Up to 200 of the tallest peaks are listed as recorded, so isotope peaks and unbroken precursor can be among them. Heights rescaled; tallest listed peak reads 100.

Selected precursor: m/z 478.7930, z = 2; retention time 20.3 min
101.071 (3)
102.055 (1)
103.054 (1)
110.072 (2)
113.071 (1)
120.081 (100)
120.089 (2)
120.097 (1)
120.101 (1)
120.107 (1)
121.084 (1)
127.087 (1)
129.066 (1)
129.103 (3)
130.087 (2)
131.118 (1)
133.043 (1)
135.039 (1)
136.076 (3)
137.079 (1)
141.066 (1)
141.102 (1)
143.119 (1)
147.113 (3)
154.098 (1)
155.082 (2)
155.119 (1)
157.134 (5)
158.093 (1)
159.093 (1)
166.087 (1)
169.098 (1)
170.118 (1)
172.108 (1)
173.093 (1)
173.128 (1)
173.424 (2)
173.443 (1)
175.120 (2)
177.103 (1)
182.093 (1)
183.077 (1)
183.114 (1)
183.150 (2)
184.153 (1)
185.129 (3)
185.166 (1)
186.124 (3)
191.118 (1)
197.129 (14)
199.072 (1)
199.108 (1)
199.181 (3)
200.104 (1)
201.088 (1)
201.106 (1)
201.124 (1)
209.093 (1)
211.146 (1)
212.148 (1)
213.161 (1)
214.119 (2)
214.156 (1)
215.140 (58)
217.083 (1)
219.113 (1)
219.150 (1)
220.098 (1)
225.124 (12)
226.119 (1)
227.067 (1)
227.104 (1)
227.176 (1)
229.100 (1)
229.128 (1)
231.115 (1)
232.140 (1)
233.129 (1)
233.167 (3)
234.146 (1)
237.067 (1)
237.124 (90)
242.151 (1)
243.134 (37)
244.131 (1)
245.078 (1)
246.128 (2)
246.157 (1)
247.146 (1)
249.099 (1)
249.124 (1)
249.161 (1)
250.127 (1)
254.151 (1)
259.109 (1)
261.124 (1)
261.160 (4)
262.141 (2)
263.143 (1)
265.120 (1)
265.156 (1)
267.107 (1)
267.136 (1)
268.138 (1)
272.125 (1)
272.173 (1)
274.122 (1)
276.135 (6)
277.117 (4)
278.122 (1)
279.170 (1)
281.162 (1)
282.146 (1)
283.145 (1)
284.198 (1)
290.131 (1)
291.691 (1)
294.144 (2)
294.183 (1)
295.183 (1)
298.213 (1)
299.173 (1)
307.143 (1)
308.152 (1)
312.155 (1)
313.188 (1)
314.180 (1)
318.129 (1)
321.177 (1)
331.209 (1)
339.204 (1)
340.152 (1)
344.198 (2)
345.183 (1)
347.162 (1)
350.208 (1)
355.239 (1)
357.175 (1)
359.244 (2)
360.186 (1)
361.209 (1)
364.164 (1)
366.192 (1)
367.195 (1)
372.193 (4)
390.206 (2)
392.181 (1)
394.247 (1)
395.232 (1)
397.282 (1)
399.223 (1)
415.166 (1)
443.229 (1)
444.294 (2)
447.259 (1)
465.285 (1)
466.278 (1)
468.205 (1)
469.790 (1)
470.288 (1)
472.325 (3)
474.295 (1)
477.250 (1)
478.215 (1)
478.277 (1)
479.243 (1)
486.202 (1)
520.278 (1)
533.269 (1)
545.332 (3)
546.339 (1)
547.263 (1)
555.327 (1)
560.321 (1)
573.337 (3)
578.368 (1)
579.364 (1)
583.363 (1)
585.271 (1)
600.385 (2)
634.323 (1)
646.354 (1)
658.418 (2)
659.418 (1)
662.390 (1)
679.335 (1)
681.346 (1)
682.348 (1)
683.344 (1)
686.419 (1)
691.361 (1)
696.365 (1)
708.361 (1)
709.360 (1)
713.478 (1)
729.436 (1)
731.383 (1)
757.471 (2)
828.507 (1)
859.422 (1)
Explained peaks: [(147.113, "y1"), (262.141, "y2"), (361.209, "y3"), (474.295, "y4"), (545.332, "y5"), (658.418, "y6"), (200.104, "b2"), (299.173, "b3"), (129.103, "y1-18"), (130.087, "y1-17"), (244.131, "y2-18"), (182.093, "b2-18"), (183.077, "b2-17"), (281.162, "b3-18"), (282.146, "b3-17"), (394.247, "b4-18"), (395.232, "b4-17"), (465.285, "b5-18"), (578.368, "b6-18"), (101.071, "a1"), (172.108, "a2"), (469.790, "parent-18^2"), (201.106, "b2 M+1"), (263.143, "y2 M+1"), (470.288, "parent-18^2 M+1"), (546.339, "y5 M+1"), (659.418, "y6 M+1")]
Top candidate: QAVIALVDK
Reliability: fairly high
Mods: none; Molecular formula: C43H77N11O13; Calculated monoisotopic mass: 955.5702 Da; Precursor error: +1.3 ppm; Share of listed intensity explained: 7%; Cleavages seen: 7 of 8; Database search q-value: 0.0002; Neutral mass: 955.571 Da; Order taken from the database: Q1-A2

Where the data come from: Organism: Arabidopsis thaliana. Anti-FLAG affinity purification of Pol V from T87 cells, anion exchange, filter-aided urea/IAA processing, trypsin digestion; C18 nanoLC 60 min gradient, Q Exactive data-dependent top 10 HCD. Conditions of this sample: strain: T87 cell line; material: cultured cells; genotype: stably expressing 3xFLAG-10xHis-NRPE1 and GFP; extract: anti-FLAG affinity purified Pol V complex; medium: JPL3 medium. Proteins were cut into peptides with trypsin. Peptides were fragmented with HCD and the spectra were recorded on Q Exactive.